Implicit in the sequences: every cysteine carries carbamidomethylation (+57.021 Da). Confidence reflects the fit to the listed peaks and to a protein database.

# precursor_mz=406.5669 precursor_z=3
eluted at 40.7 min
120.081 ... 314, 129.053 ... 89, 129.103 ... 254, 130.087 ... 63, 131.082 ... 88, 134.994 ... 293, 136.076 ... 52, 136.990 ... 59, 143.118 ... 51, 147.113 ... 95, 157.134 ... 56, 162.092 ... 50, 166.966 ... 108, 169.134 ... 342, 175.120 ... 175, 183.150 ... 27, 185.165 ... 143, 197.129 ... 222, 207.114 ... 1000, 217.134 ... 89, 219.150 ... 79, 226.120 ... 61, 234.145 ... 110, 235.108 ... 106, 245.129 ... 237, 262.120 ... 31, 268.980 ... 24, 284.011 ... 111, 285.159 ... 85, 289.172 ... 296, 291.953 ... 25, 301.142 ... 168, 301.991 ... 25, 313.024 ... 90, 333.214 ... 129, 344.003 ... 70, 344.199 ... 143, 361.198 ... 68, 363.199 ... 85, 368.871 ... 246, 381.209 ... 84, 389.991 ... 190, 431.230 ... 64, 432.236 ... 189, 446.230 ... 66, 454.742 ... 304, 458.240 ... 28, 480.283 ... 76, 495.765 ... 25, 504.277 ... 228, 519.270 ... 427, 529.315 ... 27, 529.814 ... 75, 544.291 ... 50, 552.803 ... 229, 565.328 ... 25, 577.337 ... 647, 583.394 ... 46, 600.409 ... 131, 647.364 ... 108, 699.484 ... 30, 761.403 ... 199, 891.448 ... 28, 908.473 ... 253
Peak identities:
y1 175.120
y2 361.198
y3 432.236
y4 519.270
y5 647.364
y6 761.403
y6 2+ 381.209
y7 908.473
y7 2+ 454.742
y8 2+ 504.277
y9 2+ 552.803
y9 3+ 368.871
y7-NH3 891.448
y7-NH3 2+ 446.230
y8-NH3 2+ 495.765
y9-NH3 2+ 544.291
a2 183.150
PVF internal 344.199
PVFN internal 458.240
F immonium 120.081
Top candidate: LPVFNKSAWR
Conf.: 99%
Mass error: +5.9 ppm
Explained intensity: 34%
Cleavages seen: 9 of 9
Protein: [Pyruvate dehydrogenase (acetyl-transferring)] kinase isozyme 3, mitochondrial (PDK3, Q15120)
Taxon: Homo sapiens

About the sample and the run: Sample source (organism): Homo sapiens. Proteins were proteolysed with trypsin. Acquired with HCD fragmentation.